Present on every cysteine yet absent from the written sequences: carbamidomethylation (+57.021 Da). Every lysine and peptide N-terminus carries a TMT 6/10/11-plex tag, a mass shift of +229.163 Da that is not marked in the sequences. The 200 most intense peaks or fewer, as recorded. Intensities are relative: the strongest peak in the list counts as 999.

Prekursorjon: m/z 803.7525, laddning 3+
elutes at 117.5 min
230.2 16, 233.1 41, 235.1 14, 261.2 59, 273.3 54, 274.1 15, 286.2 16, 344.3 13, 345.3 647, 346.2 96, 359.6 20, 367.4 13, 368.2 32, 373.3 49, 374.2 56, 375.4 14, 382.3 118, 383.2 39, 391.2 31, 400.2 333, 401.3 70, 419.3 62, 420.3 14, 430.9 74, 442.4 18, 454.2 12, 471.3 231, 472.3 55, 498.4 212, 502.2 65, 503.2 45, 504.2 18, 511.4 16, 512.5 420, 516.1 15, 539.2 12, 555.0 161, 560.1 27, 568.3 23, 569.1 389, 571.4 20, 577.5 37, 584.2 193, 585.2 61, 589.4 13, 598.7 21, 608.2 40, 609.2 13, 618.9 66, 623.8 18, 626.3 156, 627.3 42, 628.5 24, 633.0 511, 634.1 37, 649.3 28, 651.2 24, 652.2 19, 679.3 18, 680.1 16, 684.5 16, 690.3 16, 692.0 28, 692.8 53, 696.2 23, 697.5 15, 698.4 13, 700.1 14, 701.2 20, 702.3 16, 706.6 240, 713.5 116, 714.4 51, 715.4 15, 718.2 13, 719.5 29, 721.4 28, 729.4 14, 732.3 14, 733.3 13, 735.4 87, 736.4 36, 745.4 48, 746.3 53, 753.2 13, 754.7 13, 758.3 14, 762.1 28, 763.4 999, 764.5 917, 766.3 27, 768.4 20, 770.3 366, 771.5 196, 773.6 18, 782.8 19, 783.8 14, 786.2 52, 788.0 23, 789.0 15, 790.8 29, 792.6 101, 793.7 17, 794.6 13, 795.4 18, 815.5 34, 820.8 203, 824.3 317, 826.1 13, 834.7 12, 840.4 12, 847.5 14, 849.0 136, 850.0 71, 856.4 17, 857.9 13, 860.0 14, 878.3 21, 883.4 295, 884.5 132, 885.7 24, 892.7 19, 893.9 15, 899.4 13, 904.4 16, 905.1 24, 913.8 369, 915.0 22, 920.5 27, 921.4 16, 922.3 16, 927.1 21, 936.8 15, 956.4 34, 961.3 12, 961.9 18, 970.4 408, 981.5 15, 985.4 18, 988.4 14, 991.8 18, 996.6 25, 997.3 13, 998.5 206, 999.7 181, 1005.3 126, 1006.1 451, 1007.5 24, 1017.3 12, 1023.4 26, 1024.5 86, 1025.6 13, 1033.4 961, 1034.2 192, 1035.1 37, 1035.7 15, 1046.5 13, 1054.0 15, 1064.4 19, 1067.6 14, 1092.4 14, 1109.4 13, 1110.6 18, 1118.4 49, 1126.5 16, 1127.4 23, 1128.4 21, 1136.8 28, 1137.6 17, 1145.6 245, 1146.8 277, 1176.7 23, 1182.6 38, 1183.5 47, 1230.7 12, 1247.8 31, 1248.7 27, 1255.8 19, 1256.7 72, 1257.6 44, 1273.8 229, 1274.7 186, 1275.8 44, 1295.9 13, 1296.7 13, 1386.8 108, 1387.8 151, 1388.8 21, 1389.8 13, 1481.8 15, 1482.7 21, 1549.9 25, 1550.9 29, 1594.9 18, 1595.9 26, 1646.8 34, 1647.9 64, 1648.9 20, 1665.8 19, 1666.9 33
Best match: DPPSHPYIQFDLGELAPQR
Reliability: almost certain, 99%
Mods: only the fixed ones
Theoretical neutral mass: 2408.2327 Da
Precursor mass error: +1.2 ppm
Matched intensity: 57%
Backbone bonds with an ion: 14 of 18
Peaks accounted for: b1 345.3, b5(2+) or y3-H2O 382.3, y3 400.2, y3 13C 401.3, y4 471.3, y4 13C 472.3, b7(2+) 512.5, b8(2+) 569.1, y5 584.2, y5 13C 585.2, b4 626.3, b4 13C 627.3, b9(2+) 633.0, b10(2+) 706.6, y6 713.5, y6 13C 714.4, a5 735.4, b5-H2O 745.4, b5 763.4, y7 770.3, b12(2+) 820.8, y14(2+) 824.3, b13(2+) 849.0, y8 883.4, y8 13C 884.5, b14(2+) 913.8, b15(2+) 970.4, y9 998.5, b7 1023.4, y18(2+) 1033.4, y10 1145.6, y11 1273.8, y11 13C 1274.7, y12 1386.8, y13 1549.9, y13 13C 1550.9, y14 1646.8

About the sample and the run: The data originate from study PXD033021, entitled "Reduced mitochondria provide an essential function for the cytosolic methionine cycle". The sample was obtained from Paratrimastix pyriformis. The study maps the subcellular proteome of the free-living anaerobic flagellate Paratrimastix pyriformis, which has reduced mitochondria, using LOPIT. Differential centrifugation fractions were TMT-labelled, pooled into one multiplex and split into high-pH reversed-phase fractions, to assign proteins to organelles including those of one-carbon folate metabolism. Conditions of this sample: material: cells; tmt channels: differential centrifugation subcellular fractions (LOPIT). Protease for the digest: trypsin. Fragment spectra were generated by CID and measured on Orbitrap Fusion. Fragment masses are of low resolution, good to about 0.5 m/z.